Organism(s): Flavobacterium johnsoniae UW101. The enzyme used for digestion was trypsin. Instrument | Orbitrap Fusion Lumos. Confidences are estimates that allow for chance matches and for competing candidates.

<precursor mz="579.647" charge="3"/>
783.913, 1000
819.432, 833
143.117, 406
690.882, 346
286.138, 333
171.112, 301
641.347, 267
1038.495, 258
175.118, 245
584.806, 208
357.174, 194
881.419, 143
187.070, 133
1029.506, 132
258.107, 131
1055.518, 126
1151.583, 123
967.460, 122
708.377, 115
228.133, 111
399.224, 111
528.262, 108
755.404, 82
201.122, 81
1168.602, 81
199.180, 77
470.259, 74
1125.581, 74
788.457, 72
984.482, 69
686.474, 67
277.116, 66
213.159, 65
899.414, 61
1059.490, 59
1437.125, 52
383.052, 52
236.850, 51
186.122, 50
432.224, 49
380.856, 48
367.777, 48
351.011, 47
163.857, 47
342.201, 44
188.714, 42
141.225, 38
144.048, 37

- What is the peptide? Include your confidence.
  1. VAGEVLIAFETEFRR - 99%

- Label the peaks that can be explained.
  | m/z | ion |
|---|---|
| 143.117 | a(2) |
| 171.112 | b(2) |
| 175.118 | y(1) |
| 187.070 | internal GE |
| 213.159 | internal VL |
| 228.133 | b(3) |
| 258.107 | internal AGE |
| 277.116 | internal FE |
| 286.138 | internal GEV |
| 342.201 | internal EVL |
| 357.174 | b(4) |
| 399.224 | internal GEVL |
| 528.262 | y(8)^2+ |
| 584.806 | y(9)^2+ |
| 641.347 | y(10)^2+ |
| 690.882 | y(11)^2+ |
| 708.377 | y(5) |
| 755.404 | y(12)^2+ |
| 783.913 | y(13)^2+ |
| 819.432 | y(14)^2+ |
| 967.460 | y(7)-17 |
| 984.482 | y(7) |
| 1038.495 | y(8)-17 |
| 1055.518 | y(8) |
| 1151.583 | y(9)-17 |
| 1168.602 | y(9) |

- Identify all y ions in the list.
  y1, y5, y7, y8, y9, y10, y11, y12, y13 and y14.

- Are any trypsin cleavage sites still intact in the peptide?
  Cleavage did not occur after R14; the total is 1.

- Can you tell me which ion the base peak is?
  Ion y(13)^2+ is the peak at m/z 783.913: the last 13 residues (GEVLIAFETEFRR), charge 2+.

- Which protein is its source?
  Small ribosomal subunit protein bS6 (rpsF, A5FE77), residues 67 to 81.